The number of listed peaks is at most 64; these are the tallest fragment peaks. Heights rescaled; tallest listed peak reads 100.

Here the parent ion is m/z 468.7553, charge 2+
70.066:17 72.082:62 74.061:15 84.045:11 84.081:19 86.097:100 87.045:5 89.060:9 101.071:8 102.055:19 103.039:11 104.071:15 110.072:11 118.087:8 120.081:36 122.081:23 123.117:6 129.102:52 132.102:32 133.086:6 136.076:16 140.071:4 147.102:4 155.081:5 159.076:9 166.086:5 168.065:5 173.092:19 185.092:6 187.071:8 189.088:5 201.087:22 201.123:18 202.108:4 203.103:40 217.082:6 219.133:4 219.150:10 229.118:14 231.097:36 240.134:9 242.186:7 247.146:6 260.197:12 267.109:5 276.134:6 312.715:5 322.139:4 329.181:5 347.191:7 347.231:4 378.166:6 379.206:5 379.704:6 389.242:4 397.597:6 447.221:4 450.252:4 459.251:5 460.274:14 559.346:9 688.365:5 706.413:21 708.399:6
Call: TEFVAEKL
Estimated probability: 99%
Next best: -
Formula: C43H69N9O14
Explained intensity: 58%
Bond coverage: 6 of 7
Observed mass: 935.496 Da
Residues the ladder does not order: T1-E2
Peaks accounted for:
V immonium: 72.082
a1: 74.061
E-H2O immonium: 84.045
K-NH3 immonium: 84.081
L/I immonium: 86.097
E immonium: 102.055
F immonium: 120.081
y1: 132.102
internal AE-CO: 173.092
internal AE: 201.087
a2: 203.103
internal FV-CO: 219.150
b2: 231.097
y2-H2O: 242.186
internal FV: 247.146
y2: 260.197
internal AEK: 329.181
b3: 378.166
y3: 389.242
internal EFVA: 447.221
y4: 460.274
y5: 559.346
y6: 706.413

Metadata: Sample from Homo sapiens. Experimental condition: strain: HMy2.C1R transfected with HLA-B*40:02; material: B lymphoblastoid cells; extract: HLA class I-bound peptides (W6/32 immunoaffinity, acid elution). Data were acquired on peptides that had not been treated with a protease. Mass spectrometer Q Exactive, fragmentation HCD.